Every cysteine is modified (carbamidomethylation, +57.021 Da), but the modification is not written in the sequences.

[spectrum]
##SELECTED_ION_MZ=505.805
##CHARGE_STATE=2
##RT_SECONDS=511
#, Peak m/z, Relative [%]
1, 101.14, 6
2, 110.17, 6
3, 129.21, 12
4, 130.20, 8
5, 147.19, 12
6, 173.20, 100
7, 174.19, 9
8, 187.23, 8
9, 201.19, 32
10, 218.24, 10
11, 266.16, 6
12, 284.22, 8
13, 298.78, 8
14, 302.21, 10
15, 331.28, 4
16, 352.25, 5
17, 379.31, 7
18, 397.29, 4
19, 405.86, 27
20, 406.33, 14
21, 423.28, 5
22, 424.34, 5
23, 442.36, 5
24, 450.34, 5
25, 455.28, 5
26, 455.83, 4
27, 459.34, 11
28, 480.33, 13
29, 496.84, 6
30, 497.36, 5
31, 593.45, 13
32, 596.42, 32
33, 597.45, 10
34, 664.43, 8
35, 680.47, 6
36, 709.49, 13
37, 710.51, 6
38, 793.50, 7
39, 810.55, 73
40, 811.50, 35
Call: TVTLHQIAK (firm)
Chemical formula: C45H79N13O13 | Bonds covered: 8 of 8 | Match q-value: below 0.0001 | Protein's organism: Nitrosopumilus maritimus | Precursor neutral mass: 1009.595 Da | Order not shown by the fragments: none
Fragment matches: 110.17 imm(H), 129.21 y1-H2O, 147.19 y1, 173.20 a2, 201.19 b2, 218.24 y2, 284.22 b3-H2O, 298.78 y5^2, 302.21 b3, 331.28 y3, 405.86 y7^2, 442.36 y4-NH3, 455.28 y8^2, 459.34 y4, 496.84 parent-H2O^2, 596.42 y5, 597.45 y5 isotope, 680.47 b6, 709.49 y6, 710.51 y6 isotope, 810.55 y7, 811.50 y7 isotope

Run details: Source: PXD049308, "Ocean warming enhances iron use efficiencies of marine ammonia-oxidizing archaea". Source species: Nitrosopumilus maritimus SCM1. Recorded for this sample: strain: SCM1; material: whole cells; medium: trace metal clean medium with 1 mM ammonia. Digestion of the proteins employed trypsin. Which instrument? Orbitrap Fusion. The fragment scans are low resolution (about ±0.5 m/z).